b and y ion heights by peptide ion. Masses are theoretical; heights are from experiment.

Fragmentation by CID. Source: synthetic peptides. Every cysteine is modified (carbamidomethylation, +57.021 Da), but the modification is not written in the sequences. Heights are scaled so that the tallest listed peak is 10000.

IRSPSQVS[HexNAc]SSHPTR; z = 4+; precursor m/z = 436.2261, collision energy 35
138.587 : 100 "y(2)++", 175.119 : 100 "y(1)+"
187.113 : 200 "y(3)++", 227.642 : 200 "b(4)++"
270.192 : 400 "b(2)+", 271.158 : 700 "b(5)++"
325.489 : 300 "y(7)+++", 335.188 : 2600 "b(6)++"
342.675 : 300 "y(6)++", 357.224 : 200 "b(3)+"
358.512 : 2300 "y(8)+++", 373.219 : 400 "y(3)+"
384.722 : 3999 "b(7)++", 401.198 : 800 "y(9)+++"
430.209 : 3201 "y(10)+++", 454.277 : 200 "b(4)+"
462.560 : 200 "y(11)+++", 487.731 : 10000 "y(7)++"
489.579 : 100 "b(12)+++", 491.571 : 600 "y(12)+++"
510.278 : 100 "y(4)+", 523.262 : 200 "b(13)+++"
529.777 : 500 "b(8)++", 537.265 : 6802 "y(8)++"
541.309 : 700 "b(5)+", 543.604 : 800 "y(13)+++"
597.310 : 200 "y(5)+", 601.294 : 900 "y(9)++"
669.368 : 1200 "b(6)+", 684.342 : 500 "y(6)+"
685.339 : 200 "b(11)++", 768.436 : 100 "b(7)+"

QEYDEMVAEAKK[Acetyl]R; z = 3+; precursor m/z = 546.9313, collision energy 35
175.119 : 200 "y(1)+", 258.108 : 600 "b(2)+"
272.682 : 700 "y(4)++", 337.203 : 700 "y(5)++"
345.224 : 700 "y(2)+", 372.722 : 2800 "y(6)++"
421.172 : 200 "b(3)+", 422.256 : 3701 "y(7)++"
473.319 : 900 "y(3)+", 487.776 : 4900 "y(8)++"
536.199 : 200 "b(4)+", 544.357 : 200 "y(4)+"
552.298 : 1100 "y(9)++", 609.811 : 10000 "y(10)++"
647.785 : 1200 "b(11)++", 665.241 : 100 "b(5)+"
673.399 : 800 "y(5)+", 691.343 : 8599 "y(11)++"
732.837 : 100 "b(12)++", 744.436 : 600 "y(6)+"
755.864 : 600 "y(12)++", 843.505 : 200 "y(7)+"

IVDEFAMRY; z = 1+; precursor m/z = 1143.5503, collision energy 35
540.260 : 100 "y(4)+", 675.335 : 200 "b(6)+"
687.328 : 2400 "y(5)+", 806.375 : 100 "b(7)+"
816.371 : 10000 "y(6)+", 931.398 : 400 "y(7)+"
962.476 : 1899 "b(8)+", 1030.466 : 100 "y(8)+"

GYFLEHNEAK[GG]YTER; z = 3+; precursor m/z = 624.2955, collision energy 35
175.119 : 100 "y(1)+", 221.092 : 700 "b(2)+"
284.640 : 200 "y(4)++", 304.162 : 400 "y(2)+"
368.160 : 2200 "b(3)+", 374.177 : 100 "b(6)++"
405.209 : 3999 "y(3)+", 441.227 : 1700 "y(6)++"
481.245 : 700 "b(4)+", 495.719 : 400 "b(8)++"
505.749 : 200 "y(7)++", 531.238 : 1000 "b(9)++"
562.770 : 1600 "y(8)++", 568.273 : 9399 "y(4)+"
610.287 : 700 "b(5)+", 631.300 : 500 "y(9)++"
652.307 : 5000 "b(10)++", 695.821 : 4299 "y(10)++"
733.839 : 2100 "b(11)++", 747.346 : 1000 "b(6)+"
752.363 : 8901 "y(11)++", 784.362 : 800 "b(12)++"
810.410 : 2400 "y(5)+", 825.897 : 10000 "y(12)++"
848.884 : 1000 "b(13)++", 861.389 : 500 "b(7)+"
881.448 : 900 "y(6)+", 907.429 : 200 "y(13)++"
990.432 : 1200 "b(8)+", 1010.490 : 200 "y(7)+"
1061.469 : 1400 "b(9)+", 1124.533 : 300 "y(8)+"

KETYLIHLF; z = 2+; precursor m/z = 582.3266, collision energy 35
166.086 : 300 "y(1)+", 258.145 : 300 "b(2)+"
279.170 : 1200 "y(2)+", 359.193 : 100 "b(3)+"
416.229 : 2400 "y(3)+", 443.245 : 10000 "b(7)++"
453.758 : 200 "y(7)++", 499.787 : 9502 "b(8)++"
522.256 : 200 "b(4)+", 529.313 : 1000 "y(4)+"
635.340 : 600 "b(5)+", 642.397 : 400 "y(5)+"
748.424 : 2400 "b(6)+", 805.461 : 400 "y(6)+"
885.483 : 2800 "b(7)+", 906.508 : 1400 "y(7)+"
998.567 : 2100 "b(8)+", 1035.551 : 1801 "y(8)+"

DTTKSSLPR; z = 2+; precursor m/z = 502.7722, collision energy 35
175.119 : 1500 "y(1)+", 217.082 : 300 "b(2)+"
272.172 : 1200 "y(2)+", 310.648 : 200 "b(6)++"
318.130 : 300 "b(3)+", 344.211 : 1500 "y(6)++"
367.190 : 200 "b(7)++", 385.256 : 1899 "y(3)+"
394.735 : 3201 "y(7)++", 415.716 : 300 "b(8)++"
445.259 : 5498 "y(8)++", 446.225 : 2400 "b(4)+"
472.288 : 5098 "y(4)+", 533.257 : 600 "b(5)+"
559.320 : 10000 "y(5)+", 620.289 : 200 "b(6)+"
687.415 : 1899 "y(6)+", 733.373 : 500 "b(7)+"
788.462 : 800 "y(7)+", 830.425 : 600 "b(8)+"

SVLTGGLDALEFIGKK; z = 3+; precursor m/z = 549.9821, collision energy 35
187.108 : 2856 "b(2)+", 300.192 : 952 "b(3)+"
515.282 : 238 "b(6)+", 731.419 : 10000 "y(14)++"